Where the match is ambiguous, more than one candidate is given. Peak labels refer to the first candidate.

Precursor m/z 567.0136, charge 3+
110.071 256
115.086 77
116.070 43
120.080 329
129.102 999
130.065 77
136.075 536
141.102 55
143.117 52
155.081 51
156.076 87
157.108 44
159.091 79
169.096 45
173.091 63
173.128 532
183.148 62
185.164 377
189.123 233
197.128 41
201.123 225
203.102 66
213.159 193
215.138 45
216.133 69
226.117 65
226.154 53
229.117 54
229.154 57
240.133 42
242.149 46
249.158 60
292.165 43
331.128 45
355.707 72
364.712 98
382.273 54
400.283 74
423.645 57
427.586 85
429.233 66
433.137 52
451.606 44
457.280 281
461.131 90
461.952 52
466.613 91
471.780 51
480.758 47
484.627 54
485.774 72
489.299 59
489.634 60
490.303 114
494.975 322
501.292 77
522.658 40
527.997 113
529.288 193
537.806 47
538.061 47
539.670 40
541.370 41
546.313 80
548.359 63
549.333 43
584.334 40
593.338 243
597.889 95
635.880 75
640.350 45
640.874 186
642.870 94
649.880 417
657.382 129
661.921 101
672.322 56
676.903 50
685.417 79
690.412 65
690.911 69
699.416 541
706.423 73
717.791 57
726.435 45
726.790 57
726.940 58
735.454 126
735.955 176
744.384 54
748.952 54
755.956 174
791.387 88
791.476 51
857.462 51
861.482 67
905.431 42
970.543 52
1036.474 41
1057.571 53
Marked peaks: Imm-F 120.080, y2 189.123, int PGA 226.117, b7-H2O++ 355.707, b7++ 364.712, b8++ 429.233, b9++ 485.774, a5 501.292, b5 529.288, b11-H2O++ 584.334, b11++ 593.338, b6-NH3 640.350, b12-H2O++ 640.874, b12++ 649.880, b6 657.382, b13-H2O++ 690.412, b13-H2O++ isotope 690.911, b13++ 699.416, b14++ 755.956, b8 857.462, b9 970.543, b10 1057.571
ID: RPGAFKAELSKLVIVA (very strong, 99%)
Chemical formula: C79H135N21O20; Calculated monoisotopic mass: 1698.0192 Da; Mass error: -0.2 ppm; Matched intensity: 29%; Backbone bonds with an ion: 10 of 15; Stretches of unproven order: R1-F5, V15-A16

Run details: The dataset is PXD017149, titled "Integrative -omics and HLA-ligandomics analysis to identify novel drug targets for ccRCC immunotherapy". This one is from Homo sapiens. Conditions of this sample: material: tumor tissue; clinical group: clear cell renal cell carcinoma; extract: HLA class II peptides (Tü39 and L243 immunoprecipitation). Peptides analyzed as is, no protease digest. Instrument: LTQ Orbitrap (fragmentation by HCD).